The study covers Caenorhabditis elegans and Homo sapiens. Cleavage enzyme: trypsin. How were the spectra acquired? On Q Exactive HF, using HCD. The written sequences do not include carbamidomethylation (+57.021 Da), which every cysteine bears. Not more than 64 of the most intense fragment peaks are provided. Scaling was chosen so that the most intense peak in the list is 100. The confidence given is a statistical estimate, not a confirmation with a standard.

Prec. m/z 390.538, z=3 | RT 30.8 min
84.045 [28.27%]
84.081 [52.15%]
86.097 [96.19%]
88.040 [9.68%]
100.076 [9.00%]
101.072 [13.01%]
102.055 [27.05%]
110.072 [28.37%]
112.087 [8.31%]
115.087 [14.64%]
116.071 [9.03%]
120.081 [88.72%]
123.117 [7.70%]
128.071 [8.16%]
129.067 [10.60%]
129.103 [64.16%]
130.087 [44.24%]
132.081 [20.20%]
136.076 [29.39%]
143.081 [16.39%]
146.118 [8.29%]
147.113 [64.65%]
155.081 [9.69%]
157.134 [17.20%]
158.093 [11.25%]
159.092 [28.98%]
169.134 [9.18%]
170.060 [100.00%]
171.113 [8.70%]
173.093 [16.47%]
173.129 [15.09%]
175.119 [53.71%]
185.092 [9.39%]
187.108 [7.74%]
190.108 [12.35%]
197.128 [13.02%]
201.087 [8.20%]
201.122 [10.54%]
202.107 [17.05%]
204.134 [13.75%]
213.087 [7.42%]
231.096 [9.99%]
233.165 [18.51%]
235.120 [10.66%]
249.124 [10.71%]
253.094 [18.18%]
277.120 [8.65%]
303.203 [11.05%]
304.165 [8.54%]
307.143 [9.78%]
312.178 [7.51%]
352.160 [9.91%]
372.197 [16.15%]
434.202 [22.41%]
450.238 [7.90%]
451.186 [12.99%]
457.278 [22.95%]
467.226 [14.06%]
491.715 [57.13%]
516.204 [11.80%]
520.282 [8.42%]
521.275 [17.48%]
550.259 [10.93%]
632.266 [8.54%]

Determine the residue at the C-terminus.
Lysine, i.e. K.

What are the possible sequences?
TPHDVVAM(ox)GVK (firm, 99%)

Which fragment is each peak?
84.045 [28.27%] unassigned
84.081 [52.15%] imm K-NH3
86.097 [96.19%] unassigned
88.040 [9.68%] imm D
100.076 [9.00%] unassigned
101.072 [13.01%] unassigned
102.055 [27.05%] unassigned
110.072 [28.37%] imm H
112.087 [8.31%] unassigned
115.087 [14.64%] unassigned
116.071 [9.03%] unassigned
120.081 [88.72%] unassigned
123.117 [7.70%] unassigned
128.071 [8.16%] unassigned
129.067 [10.60%] unassigned
129.103 [64.16%] y1-H2O
130.087 [44.24%] y1-NH3
132.081 [20.20%] unassigned
136.076 [29.39%] unassigned
143.081 [16.39%] unassigned
146.118 [8.29%] unassigned
147.113 [64.65%] y1
155.081 [9.69%] unassigned
157.134 [17.20%] unassigned
158.093 [11.25%] unassigned
159.092 [28.98%] unassigned
169.134 [9.18%] unassigned
170.060 [100.00%] unassigned
171.113 [8.70%] a2
173.093 [16.47%] unassigned
173.129 [15.09%] unassigned
175.119 [53.71%] unassigned
185.092 [9.39%] unassigned
187.108 [7.74%] unassigned
190.108 [12.35%] unassigned
197.128 [13.02%] unassigned
201.087 [8.20%] unassigned
201.122 [10.54%] unassigned
202.107 [17.05%] unassigned
204.134 [13.75%] unassigned
213.087 [7.42%] unassigned
231.096 [9.99%] unassigned
233.165 [18.51%] unassigned
235.120 [10.66%] unassigned
249.124 [10.71%] unassigned
253.094 [18.18%] unassigned
277.120 [8.65%] unassigned
303.203 [11.05%] y3
304.165 [8.54%] unassigned
307.143 [9.78%] unassigned
312.178 [7.51%] unassigned
352.160 [9.91%] unassigned
372.197 [16.15%] unassigned
434.202 [22.41%] b8(2+)
450.238 [7.90%] y4
451.186 [12.99%] b4
457.278 [22.95%] y5-CH4SO
467.226 [14.06%] unassigned
491.715 [57.13%] unassigned
516.204 [11.80%] unassigned
520.282 [8.42%] unassigned
521.275 [17.48%] y5
550.259 [10.93%] b5
632.266 [8.54%] unassigned

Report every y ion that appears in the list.
y1, y3, y4 and y5.

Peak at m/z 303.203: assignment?
m/z 303.203: y3, the last 3 residues (GVK), charge 1+.

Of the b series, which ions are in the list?
b4, b5 and b8.

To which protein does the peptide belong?
Transmembrane protein 70 homolog, mitochondrial (CELE_F32D8.5, Q9U3H0, Caenorhabditis elegans), residues 66 to 76.